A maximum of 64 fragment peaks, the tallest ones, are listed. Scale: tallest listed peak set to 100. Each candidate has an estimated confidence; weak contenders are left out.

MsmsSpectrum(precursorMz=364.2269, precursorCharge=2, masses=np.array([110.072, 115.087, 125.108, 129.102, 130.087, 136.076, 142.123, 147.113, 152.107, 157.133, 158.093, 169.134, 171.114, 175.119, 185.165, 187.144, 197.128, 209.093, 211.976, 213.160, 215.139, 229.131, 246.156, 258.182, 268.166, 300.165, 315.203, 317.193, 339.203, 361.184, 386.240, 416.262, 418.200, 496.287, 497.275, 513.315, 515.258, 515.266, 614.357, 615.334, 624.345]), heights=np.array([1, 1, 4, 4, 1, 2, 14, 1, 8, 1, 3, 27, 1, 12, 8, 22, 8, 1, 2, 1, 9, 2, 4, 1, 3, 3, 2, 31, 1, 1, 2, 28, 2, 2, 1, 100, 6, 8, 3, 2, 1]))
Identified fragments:
175.12	y1
246.16	y2
317.19	y3
416.26	y4
513.32	y5
614.36	y6
215.14	b2
158.09	y1-NH3
229.13	y2-NH3
300.17	y3-NH3
496.29	y5-NH3
197.13	b2-H2O
187.14	a2
171.11	int. VA
268.17	int. PVA
339.20	int. PVAA
Call: LTPVAAR (prob. 99%)
Modified residues: none; Precursor error: +0.6 ppm; Intensity explained: 69%; Cleavages seen: 6 of 6; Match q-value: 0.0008; Source protein: Phosphoglycerate kinase (pgk, P40924); Position in protein: 73-79; Neutral mass: 726.439 Da; Order not fixed by the main ion series: none

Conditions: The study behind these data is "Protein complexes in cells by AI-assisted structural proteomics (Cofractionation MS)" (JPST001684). The sample was obtained from Bacillus subtilis subsp. subtilis str. 168. The study maps protein–protein interactions in Bacillus subtilis by combining in-cell crosslinking MS, co-fractionation MS and AlphaFold-Multimer structure prediction. In this co-fractionation dataset, lysates of cells crosslinked in vivo with DSSO and of untreated cells (three replicates each) were separated by size exclusion chromatography and fractions analysed by label-free LC-MS/MS to compare co-elution profiles. Sample conditions: strain: 168. The peptides result from digestion with trypsin. Spectra from Q Exactive.